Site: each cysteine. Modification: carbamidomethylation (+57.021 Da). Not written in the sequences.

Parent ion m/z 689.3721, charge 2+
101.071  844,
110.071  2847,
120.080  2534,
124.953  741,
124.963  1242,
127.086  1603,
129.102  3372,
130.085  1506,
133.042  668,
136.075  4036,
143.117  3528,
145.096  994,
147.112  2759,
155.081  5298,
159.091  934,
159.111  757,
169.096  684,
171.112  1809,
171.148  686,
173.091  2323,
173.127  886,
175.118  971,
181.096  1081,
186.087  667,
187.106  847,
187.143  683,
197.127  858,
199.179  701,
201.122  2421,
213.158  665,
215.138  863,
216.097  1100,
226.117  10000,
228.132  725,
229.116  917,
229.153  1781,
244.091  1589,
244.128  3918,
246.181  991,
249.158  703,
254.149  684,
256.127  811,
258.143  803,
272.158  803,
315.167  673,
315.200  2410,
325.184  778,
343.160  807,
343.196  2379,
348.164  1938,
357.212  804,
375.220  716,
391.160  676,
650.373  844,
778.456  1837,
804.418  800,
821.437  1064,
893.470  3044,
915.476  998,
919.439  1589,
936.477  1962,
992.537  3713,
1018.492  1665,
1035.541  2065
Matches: {"ATAVVDGAFK[+43.0058]EVK": "85%"}
Modified residues: carbamylation on K10
Share of listed intensity explained: 59%
Cleavages seen: 7 of 12
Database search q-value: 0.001
Organism: Homo sapiens
Measured neutral mass: 1376.730 Da
Order taken from the database: A1-T2, D6-K10
Labelled peaks:
101.071  844 <?>,
110.071  2847 <?>,
120.080  2534 <immonium F>,
124.953  741 <?>,
124.963  1242 <?>,
127.086  1603 <?>,
129.102  3372 <y1-H2O+>,
130.085  1506 <y1-NH3+>,
133.042  668 <?>,
136.075  4036 <?>,
143.117  3528 <internal-AV-CO>,
145.096  994 <a2+>,
147.112  2759 <y1+>,
155.081  5298 <b2-H2O+>,
159.091  934 <?>,
159.111  757 <?>,
169.096  684 <?>,
171.112  1809 <internal-AV>,
171.148  686 <?>,
173.091  2323 <b2+>,
173.127  886 <?>,
175.118  971 <?>,
181.096  1081 <?>,
186.087  667 <?>,
187.106  847 <?>,
187.143  683 <?>,
197.127  858 <?>,
199.179  701 <?>,
201.122  2421 <internal-EV-CO>,
213.158  665 <?>,
215.138  863 <?>,
216.097  1100 <?>,
226.117  10000 <b3-H2O+>,
228.132  725 <?>,
229.116  917 <internal-EV>,
229.153  1781 <y2-NH3+>,
244.091  1589 <internal-DGA>,
244.128  3918 <b3+>,
246.181  991 <y2+>,
249.158  703 <?>,
254.149  684 <internal-TAV-H2O>,
256.127  811 <?>,
258.143  803 <?>,
272.158  803 <internal-TAV>,
315.167  673 <?>,
315.200  2410 <a4+>,
325.184  778 <b4-H2O+>,
343.160  807 <internal-VDGA>,
343.196  2379 <b4+>,
348.164  1938 <?>,
357.212  804 <y3-H2O+>,
375.220  716 <y3+>,
391.160  676 <internal-DGAF>,
650.373  844 <?>,
778.456  1837 <?>,
804.418  800 <y7-NH3+>,
821.437  1064 <?>,
893.470  3044 <?>,
915.476  998 <?>,
919.439  1589 <y8-NH3+>,
936.477  1962 <y8+>,
992.537  3713 <?>,
1018.492  1665 <?>,
1035.541  2065 <y9+>

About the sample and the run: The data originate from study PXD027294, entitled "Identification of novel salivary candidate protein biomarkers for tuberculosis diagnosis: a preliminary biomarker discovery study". The sample under study is from Homo sapiens. Sample details: material: saliva. The protease here was trypsin. Spectra from Q Exactive, fragmentation method HCD.